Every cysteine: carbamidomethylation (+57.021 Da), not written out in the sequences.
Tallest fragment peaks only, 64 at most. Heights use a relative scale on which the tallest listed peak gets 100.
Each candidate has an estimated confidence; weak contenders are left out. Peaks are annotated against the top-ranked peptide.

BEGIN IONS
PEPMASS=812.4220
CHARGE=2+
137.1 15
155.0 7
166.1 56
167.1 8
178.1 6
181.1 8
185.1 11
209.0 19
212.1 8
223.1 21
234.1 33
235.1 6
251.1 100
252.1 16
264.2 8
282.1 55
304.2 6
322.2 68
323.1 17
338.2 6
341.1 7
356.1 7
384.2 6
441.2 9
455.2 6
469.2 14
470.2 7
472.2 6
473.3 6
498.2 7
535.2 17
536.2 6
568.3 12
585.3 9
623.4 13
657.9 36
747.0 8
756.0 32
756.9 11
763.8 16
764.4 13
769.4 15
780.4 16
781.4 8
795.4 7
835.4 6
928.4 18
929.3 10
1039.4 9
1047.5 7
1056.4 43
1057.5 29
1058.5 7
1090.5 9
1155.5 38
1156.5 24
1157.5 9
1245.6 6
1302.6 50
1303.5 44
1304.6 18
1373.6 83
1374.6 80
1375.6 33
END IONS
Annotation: y1+ (185.1); y2+ (282.1); y4+ (498.2); y8+ (928.4); y9+ (1056.4); y10+ (1155.5); y11+ (1302.6); y12+ (1373.6); y13++ (756.0); b2+ (251.1); b3+ (322.2); b4+ (469.2); b5+ (568.3); y2-H2O+ (264.2); y7-H2O+ (795.4); y9-NH3+ (1039.4); y13-H2O++ (747.0); b3-H2O+ (304.2); a2+ (223.1); a4+ (441.2); y8+ 13C (929.3); y9+ 13C (1057.5); y10+ 13C (1156.5); y11+ 13C (1303.5); y12+ 13C (1374.6)
Rank 1: IHAFVQDTTLSEPR(+10) (prob. 99%)
Calculated mass: 1622.8292 Da | Intensity explained: 61% | Protein's organism: Homo sapiens | Precursor neutral mass: 1622.829 Da | Stretches of unproven order: D7-L10, S11-E12

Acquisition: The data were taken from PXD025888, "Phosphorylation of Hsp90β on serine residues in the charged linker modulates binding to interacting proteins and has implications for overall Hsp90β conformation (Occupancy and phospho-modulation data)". Organism of origin: Homo sapiens. Measurements were performed with Orbitrap Fusion as the instrument. The fragment scans are low resolution (about ±0.5 m/z).